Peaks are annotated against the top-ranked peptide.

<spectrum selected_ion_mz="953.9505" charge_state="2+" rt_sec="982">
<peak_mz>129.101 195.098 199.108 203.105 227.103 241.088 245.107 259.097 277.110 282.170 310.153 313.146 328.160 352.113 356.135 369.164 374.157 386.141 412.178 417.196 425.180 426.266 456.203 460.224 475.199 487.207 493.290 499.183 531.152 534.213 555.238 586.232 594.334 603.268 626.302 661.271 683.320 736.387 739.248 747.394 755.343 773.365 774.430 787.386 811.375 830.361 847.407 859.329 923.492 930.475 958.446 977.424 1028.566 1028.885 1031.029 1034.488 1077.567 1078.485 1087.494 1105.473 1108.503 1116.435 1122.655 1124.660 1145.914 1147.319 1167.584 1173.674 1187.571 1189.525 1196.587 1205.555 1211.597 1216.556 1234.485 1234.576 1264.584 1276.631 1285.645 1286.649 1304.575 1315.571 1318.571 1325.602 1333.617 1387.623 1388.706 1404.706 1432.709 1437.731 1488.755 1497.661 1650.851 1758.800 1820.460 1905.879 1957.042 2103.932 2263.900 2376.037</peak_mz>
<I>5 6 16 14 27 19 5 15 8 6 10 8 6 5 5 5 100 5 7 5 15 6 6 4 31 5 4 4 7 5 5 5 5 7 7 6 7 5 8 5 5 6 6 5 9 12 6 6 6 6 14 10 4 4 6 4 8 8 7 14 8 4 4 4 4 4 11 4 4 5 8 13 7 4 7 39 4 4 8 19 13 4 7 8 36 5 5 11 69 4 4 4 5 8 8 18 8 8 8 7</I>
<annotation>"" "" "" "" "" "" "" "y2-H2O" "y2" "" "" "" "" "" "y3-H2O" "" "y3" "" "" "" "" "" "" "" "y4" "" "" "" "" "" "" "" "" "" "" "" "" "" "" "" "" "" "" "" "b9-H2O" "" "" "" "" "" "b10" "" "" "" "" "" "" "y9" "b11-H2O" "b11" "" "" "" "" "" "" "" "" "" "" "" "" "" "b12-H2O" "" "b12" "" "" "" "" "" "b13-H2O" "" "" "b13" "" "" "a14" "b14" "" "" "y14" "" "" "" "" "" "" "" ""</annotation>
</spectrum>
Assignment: KPPSSGTSSEFEVVTPEE - 0.99
Mods: none
Error: +1.1 ppm
Intensity explained: 39%
Bonds covered: 9 of 17
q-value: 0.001
Source protein: TNFAIP3-interacting protein 1 (TNIP1, Q15025)
Precursor neutral mass: 1905.886 Da

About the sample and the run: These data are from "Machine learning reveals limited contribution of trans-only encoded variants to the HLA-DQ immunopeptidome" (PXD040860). Origin (species): Homo sapiens. The sample: run type: fraction series; strain: IHW09093; material: HLA-homozygous B lymphoblastoid cells; medium: RPMI with 15% fetal bovine serum and sodium pyruvate; extract: HLA-DQ-bound peptides (SPVL3 antibody affinity eluate); fraction: RP-HPLC fraction 21. Protease: none. The measurements were made on TripleTOF 5600.